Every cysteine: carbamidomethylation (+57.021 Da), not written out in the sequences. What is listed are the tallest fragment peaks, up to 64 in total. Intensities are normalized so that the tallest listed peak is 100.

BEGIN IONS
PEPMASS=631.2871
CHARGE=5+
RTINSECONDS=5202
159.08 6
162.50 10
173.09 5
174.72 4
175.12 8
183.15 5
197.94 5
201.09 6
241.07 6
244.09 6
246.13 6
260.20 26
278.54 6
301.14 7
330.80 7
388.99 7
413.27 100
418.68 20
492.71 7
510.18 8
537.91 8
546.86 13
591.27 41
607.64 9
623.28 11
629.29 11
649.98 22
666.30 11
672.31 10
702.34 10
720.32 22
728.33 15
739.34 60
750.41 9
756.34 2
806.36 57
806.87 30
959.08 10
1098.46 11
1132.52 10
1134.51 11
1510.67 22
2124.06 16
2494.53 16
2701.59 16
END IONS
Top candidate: NKDSFFLSAEECITAGHFQNQHANACR
Certainty: fairly confident, 90%
Modifications: only the fixed ones | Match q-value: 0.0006 | Precursor neutral mass: 3151.399 Da
Peak labels: 175.12 is y1, 537.91 is y14+++, 591.27 is y5, 623.28 is y10++, 720.32 is y12++, 728.33 is y6, 739.34 is b6, 806.36 is y14++, 1510.67 is y13

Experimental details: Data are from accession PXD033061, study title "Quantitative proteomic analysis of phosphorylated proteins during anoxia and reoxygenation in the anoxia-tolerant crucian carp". The sample comes from Carassius carassius. Experimental condition: material: brain; extract: phosphopeptides (TiO2 enrichment). Cleavage enzyme: trypsin. Which instrument? Q Exactive.